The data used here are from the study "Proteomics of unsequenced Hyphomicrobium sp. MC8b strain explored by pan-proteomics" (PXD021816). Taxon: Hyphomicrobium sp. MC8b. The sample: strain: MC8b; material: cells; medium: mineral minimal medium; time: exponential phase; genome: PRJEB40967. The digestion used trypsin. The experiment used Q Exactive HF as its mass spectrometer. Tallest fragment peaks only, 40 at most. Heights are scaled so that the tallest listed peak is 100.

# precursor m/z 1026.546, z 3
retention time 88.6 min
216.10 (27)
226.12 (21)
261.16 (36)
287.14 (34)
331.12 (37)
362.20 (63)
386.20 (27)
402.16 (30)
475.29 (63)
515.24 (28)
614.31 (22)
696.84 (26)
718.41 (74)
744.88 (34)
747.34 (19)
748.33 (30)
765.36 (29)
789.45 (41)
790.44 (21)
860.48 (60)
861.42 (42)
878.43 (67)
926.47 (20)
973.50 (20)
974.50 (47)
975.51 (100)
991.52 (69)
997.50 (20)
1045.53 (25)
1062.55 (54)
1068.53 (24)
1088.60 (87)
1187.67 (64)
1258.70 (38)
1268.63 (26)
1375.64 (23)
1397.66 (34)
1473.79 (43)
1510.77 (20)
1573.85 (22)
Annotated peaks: 261.16 = y2+ | 362.20 = y3+ | 475.29 = y4+ | 718.41 = y7+ | 789.45 = y8+ | 860.48 = y9+ | 975.51 = y10+ | 1088.60 = y11+ | 1187.67 = y12+ | 1258.70 = y13+ | 1473.79 = y15+ | 765.36 = b6+ | 878.43 = b7+ | 991.52 = b8+ | 1062.55 = b9+ | 696.84 = b12++ | 747.34 = b6-H2O+ | 748.33 = b6-NH3+ | 861.42 = b7-NH3+ | 973.50 = b8-H2O+ | 974.50 = b8-NH3+ | 1045.53 = b9-NH3+ | 1375.64 = b12-NH3+ | 744.88 = b13-NH3++ | 216.10 = internal-SQ | 287.14 = internal-SQA | 331.12 = internal-SEN | 386.20 = internal-VSQA | 402.16 = internal-ASEN
Ranking:
* QQHEIELIASENIVSQAVLDAAGSVLTNK (prob. 99%)
Theoretical neutral mass: 3076.6041 Da
Share of listed intensity explained: 84%
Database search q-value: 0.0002
Order taken from the database: Q1-E6, S10-N12, I13-V14, S15-Q16, G23-V25, N28-K29